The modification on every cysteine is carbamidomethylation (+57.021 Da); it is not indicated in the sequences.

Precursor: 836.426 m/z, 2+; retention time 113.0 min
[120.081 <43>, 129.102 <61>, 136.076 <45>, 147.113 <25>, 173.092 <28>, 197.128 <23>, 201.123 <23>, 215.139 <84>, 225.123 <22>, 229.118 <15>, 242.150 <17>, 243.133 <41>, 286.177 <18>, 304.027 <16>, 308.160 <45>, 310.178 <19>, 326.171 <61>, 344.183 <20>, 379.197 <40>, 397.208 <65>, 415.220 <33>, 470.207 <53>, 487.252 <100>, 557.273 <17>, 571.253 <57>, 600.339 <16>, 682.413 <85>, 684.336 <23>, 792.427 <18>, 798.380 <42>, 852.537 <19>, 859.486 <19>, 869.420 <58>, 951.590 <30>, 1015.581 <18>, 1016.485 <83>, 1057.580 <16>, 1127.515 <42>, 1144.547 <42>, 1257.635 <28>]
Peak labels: 120.08 is Imm-F | 129.10 is y1-H2O | 136.08 is Imm-Y | 147.11 is y1 | 173.09 is int TA | 215.14 is a2 | 225.12 is b2-H2O | 242.15 is int LQ | 243.13 is b2 | 286.18 is int ITA | 310.18 is y2 | 326.17 is b3-H2O | 344.18 is b3 | 397.21 is b4-H2O | 415.22 is b4 | 470.21 is y3 | 571.25 is y4 | 684.34 is y5 | 798.38 is y6 | 869.42 is y7 | 1016.49 is y8 | 1127.52 is y9-NH3 | 1144.55 is y9 | 1257.64 is y10
Putative peptide: EITALQFANLTCYK
Probability correct: 99%
Chemical formula: C75H118N18O23S
Calculated mass: 1670.8338 Da
Share of listed intensity explained: 67%
Bond coverage: 12 of 13
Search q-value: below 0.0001
Organism: Helicobacter cinaedi
Precursor neutral mass: 1670.837 Da

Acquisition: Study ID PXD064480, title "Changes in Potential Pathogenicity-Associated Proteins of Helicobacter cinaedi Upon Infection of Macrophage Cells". Sampled organism(s): Helicobacter cinaedi CCUG 18818 = ATCC BAA-847. Proteolysis was carried out with trypsin. MS instrument: Q Exactive HF.